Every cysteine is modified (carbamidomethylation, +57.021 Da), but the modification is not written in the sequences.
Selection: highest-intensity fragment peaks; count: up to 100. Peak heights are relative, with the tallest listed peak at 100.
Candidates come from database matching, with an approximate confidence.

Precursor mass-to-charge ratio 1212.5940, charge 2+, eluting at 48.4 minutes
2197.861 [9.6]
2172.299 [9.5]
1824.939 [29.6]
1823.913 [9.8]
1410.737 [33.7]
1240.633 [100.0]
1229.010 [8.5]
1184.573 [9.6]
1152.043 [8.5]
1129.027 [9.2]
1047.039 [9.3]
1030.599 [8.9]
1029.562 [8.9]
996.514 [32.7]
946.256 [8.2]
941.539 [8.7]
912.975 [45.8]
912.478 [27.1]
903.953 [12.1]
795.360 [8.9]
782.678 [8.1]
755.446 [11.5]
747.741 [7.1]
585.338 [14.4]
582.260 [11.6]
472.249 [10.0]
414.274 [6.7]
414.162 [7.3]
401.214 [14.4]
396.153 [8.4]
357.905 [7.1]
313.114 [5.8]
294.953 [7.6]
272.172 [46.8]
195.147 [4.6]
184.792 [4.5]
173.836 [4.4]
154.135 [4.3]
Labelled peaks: {"272.172": "y2 +PR", "401.214": "y3 +E", "472.249": "y4 +A", "585.338": "y5 +I", "755.446": "y7 +GI", "1240.633": "y11", "1410.737": "y13 +GL", "1823.913": "y17", "912.478": "y17 2+", "996.514": "y19 2+ +PA", "1047.039": "y20 2+ +T", "903.953": "y17-NH3 2+", "313.114": "b3-H2O", "414.162": "b4-H2O", "582.260": "b6-H2O", "912.975": "y17 2+ isotope"}
Suggested sequence: ESNTPAPSTQGLPDSWGIIAEPR selected as M+1, probability 90%
Elemental formula: C105H163N29O37
Calculated mass: 2422.1765 Da
Species: Homo sapiens
Neutral mass: 2423.173 Da (M+1 peak)

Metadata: Origin (species): Homo sapiens. Peptides were generated by digestion with trypsin. Spectra were acquired by HCD fragmentation.